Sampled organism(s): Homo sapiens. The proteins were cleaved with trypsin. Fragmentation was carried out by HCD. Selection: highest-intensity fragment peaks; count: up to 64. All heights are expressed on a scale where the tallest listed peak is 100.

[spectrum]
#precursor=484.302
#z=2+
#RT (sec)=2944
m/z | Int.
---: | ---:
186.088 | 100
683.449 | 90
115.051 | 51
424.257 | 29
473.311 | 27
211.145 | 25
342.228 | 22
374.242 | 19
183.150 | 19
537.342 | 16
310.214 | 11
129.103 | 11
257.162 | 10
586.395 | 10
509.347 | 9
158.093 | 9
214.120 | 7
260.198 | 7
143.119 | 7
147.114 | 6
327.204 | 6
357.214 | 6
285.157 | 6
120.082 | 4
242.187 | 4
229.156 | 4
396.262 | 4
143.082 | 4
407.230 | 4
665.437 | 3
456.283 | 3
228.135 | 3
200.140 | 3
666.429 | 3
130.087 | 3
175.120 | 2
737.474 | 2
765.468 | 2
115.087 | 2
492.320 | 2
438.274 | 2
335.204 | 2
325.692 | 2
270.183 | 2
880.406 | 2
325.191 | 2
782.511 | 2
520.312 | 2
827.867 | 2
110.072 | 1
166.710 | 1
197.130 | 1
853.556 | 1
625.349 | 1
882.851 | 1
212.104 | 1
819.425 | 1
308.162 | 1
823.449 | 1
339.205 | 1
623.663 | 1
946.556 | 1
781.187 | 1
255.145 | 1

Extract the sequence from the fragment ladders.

Precursor: m/z 484.302; charge: 2+; neutral mass: 966.589 Da.

Beginning at water plus a proton (19.018), read the y ions from the C-terminus:
y1 147.114: +128.096 = K
y2 260.198: +113.084 = L/I
y3 374.242: +114.044 = N
y4 473.311: +99.069 = V
y5 586.395: +113.084 = L/I
y6 683.449: +97.054 = P
y7 782.511: +99.062 = V
y8 853.556: +71.045 = A
The gap from the last y ion to the whole peptide (MH+) is 114.04, which corresponds to possibly N, or G + G

b series, N-terminal residue first, counted from a proton (1.007):
b(n) 115.051: +114.044 = possibly N, or G + G
b(n) 186.088: +71.037 = A
b(n) 285.157: +99.069 = V

Combined: [114.044]AVPLVNLK. These steps give only the mass of each gap. Each L may be isoleucine.

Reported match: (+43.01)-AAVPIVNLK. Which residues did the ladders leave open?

114.044 = (+43.01)-A (calculated 114.043)
Its calculated mass is 966.586 Da, and the precursor gives 966.589.

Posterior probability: 99%
Labelled peaks: 147.114 -> y1 | 260.198 -> y2 | 374.242 -> y3 | 473.311 -> y4 | 586.395 -> y5 | 683.449 -> y6 | 342.228 -> y6^2+ | 782.511 -> y7 | 853.556 -> y8 | 115.051 -> b1 | 186.088 -> b2 | 285.157 -> b3 | 129.103 -> y1-18 | 130.087 -> y1-17 | 242.187 -> y2-18 | 357.214 -> y3-17 | 456.283 -> y4-17 | 158.093 -> a2 | 257.162 -> a3 | 183.150 -> internal-PI-28 | 197.130 -> internal-VP | 200.140 -> internal-NL-28 | 211.145 -> internal-PI | 214.120 -> internal-VN | 228.135 -> internal-NL | 310.214 -> internal-VPI | 327.204 -> internal-IVN | 424.257 -> internal-PIVN | 537.342 -> internal-PIVNL